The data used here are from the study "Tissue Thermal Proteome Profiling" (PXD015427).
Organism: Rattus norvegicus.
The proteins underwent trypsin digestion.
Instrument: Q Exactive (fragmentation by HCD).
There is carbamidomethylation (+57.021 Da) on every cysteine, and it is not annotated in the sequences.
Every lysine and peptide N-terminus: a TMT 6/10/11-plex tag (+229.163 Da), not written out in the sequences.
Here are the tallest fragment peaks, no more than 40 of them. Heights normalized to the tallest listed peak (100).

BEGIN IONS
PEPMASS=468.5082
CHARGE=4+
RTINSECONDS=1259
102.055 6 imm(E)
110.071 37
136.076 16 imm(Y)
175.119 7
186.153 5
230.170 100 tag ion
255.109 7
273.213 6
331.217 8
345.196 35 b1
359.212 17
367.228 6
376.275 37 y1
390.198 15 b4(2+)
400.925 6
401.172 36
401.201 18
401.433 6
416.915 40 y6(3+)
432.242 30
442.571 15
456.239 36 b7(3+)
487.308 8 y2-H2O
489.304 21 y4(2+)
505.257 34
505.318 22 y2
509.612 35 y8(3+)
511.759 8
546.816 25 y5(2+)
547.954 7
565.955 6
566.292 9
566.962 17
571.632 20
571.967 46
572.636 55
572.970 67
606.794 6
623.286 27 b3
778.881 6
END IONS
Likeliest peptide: DYDRDKDEK
Estimated confidence: firm, 99%
Precursor mass error: -0.2 ppm
Matched intensity: 47%
Cleavages seen: 6 of 8
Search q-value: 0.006
Observed mass: 1870.004 Da